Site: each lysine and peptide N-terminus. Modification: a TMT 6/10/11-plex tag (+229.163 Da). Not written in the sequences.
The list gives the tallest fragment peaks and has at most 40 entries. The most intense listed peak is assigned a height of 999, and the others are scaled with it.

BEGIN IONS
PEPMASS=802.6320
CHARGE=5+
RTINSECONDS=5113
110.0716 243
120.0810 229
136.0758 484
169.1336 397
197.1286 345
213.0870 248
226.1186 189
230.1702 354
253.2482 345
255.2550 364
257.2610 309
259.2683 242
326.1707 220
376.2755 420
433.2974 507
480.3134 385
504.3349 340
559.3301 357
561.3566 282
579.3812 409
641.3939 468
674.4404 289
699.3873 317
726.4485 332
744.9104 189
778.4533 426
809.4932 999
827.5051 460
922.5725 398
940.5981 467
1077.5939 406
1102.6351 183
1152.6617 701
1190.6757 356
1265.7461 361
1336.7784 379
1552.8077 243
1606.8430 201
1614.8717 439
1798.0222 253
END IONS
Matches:
  LHVFTLPDLAYDYGALEPVISGEIM(ox)QIHHQK (confidence 90%)
Modifications: oxidation on M25
Calculated monoisotopic mass: 4008.1225 Da
Cleavage: one end was not made by the enzyme
Residues whose order the peaks leave open: L1-H2, L6-D8, Y11-D12, Y13-I20, S21-I27
Explained peaks:
- 809.4932: b5-H2O
- 1152.6617: b8
- 136.0758: imm(Y)
- 641.3939: y3
- 827.5051: b5
- 1614.8717: b12
- 778.4533: y4
- 376.2755: y1
- 579.3812: b3
- 922.5725: b6-H2O
- 169.1336: internal PV-CO
- 480.3134: b2
- 1336.7784: b10
- 1265.7461: b9
- 230.1702: whole tag
- 197.1286: internal PV
- 504.3349: y2
- 726.4485: b4
- 1798.0222: y14-CH4SO
- 213.0870: internal PD
- 110.0716: imm(H)
- 1552.8077: y11
- 120.0810: imm(F)
- 326.1707: internal LPD
- 1102.6351: y7-CH4SO

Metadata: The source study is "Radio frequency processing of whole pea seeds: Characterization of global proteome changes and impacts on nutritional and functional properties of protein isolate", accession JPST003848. Sample from Lathyrus oleraceus subsp. oleraceus. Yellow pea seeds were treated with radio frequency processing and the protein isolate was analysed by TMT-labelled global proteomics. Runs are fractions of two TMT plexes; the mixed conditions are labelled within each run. Peptides were produced with trypsin as the protease. MS/MS acquired on Q Exactive.